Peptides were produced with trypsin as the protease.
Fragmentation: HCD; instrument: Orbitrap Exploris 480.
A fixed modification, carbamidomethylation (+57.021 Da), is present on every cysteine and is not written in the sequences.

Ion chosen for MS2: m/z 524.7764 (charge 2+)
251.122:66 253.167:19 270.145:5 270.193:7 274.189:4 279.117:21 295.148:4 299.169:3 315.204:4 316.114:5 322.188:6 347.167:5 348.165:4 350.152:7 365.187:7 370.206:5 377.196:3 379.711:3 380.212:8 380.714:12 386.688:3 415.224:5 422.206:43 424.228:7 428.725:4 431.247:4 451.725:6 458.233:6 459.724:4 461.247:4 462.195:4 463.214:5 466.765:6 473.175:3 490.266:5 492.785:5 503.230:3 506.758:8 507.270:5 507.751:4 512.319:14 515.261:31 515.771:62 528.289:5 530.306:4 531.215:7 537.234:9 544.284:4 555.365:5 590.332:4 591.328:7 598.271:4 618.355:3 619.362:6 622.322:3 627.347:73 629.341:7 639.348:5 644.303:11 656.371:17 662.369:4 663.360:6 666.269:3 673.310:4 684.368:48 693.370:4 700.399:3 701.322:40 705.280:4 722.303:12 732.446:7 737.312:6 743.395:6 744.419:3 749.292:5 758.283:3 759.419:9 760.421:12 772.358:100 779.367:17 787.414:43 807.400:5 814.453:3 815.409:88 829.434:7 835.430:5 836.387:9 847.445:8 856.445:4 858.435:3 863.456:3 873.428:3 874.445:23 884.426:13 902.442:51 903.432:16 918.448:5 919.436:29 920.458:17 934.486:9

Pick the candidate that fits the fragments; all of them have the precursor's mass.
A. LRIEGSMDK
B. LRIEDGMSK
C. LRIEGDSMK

It's B: LRIEDGMSK. Matched b and y ions per candidate: 9 for A, 11 for B and 9 for C.

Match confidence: 99%
Peak annotations: b2-NH3 at 253.17, b2 at 270.19, y3 at 365.19, y4 at 422.21, b8++ at 451.73, y8-NH3++ at 459.72, b4 at 512.32, prec-H2O++ at 515.77, y5 at 537.23, b5 at 627.35, a6 at 656.37, b6 at 684.37, y7 at 779.37, a7 at 787.41, b7 at 815.41, a8 at 874.45, b8-H2O at 884.43, b8 at 902.44
Likely also present: MFAGEGGPER, charge 2, m/z 525.74; its peaks: b2 at 279.12, b3 at 350.15, y5 at 515.26, y6 at 644.30, y7 at 701.32, y8 at 772.36